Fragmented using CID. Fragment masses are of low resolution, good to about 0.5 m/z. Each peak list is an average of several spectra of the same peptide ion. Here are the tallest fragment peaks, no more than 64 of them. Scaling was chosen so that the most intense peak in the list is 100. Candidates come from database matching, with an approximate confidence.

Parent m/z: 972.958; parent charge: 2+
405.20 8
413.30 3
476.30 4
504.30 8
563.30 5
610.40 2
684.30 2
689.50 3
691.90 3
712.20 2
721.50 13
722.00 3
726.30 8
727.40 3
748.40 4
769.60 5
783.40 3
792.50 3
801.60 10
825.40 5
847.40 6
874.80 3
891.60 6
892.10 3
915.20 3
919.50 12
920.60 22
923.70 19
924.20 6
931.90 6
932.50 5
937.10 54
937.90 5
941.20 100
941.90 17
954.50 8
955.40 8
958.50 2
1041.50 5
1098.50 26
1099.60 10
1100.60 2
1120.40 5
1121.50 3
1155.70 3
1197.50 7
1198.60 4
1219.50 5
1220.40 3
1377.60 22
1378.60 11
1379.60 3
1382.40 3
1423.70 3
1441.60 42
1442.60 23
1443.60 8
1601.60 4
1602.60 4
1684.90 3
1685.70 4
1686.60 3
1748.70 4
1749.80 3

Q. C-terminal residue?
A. Residue: lysine (K).

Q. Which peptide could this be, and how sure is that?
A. VPFC(+57.02)PM(+15.99)VGSEVYSSEIK
Posterior probability: 0.99

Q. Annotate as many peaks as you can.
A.
563.30 y5
726.30 y6
825.40 y7
954.50 y8
1041.50 y9
1098.50 y10
1197.50 y11
1441.60 y13
721.50 y13++
1601.60 y14
801.60 y14++
1748.70 y15
874.80 y15++
923.70 y16++
504.30 b4
748.40 b6
847.40 b7
1120.40 b10
1219.50 b11
1685.70 b15
1423.70 y13-H2O
727.40 y6 M+1
1099.60 y10 M+1
1121.50 b10 M+1
1198.60 y11 M+1
1220.40 b11 M+1
1442.60 y13 M+1
1602.60 y14 M+1
1686.60 b15 M+1
1749.80 y15 M+1

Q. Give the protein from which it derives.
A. RuvB-like helicase 1 (rvb1, Q9C0X6), residues 92 to 108.

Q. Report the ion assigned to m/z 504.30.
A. m/z 504.30 is labelled b4, which refers to the first 4 residues (VPFC), charge 1+.

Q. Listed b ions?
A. b4, b6, b7, b10, b11 and b15.

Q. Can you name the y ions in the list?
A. y5, y6, y7, y8, y9, y10, y11, y13, y14, y15 and y16.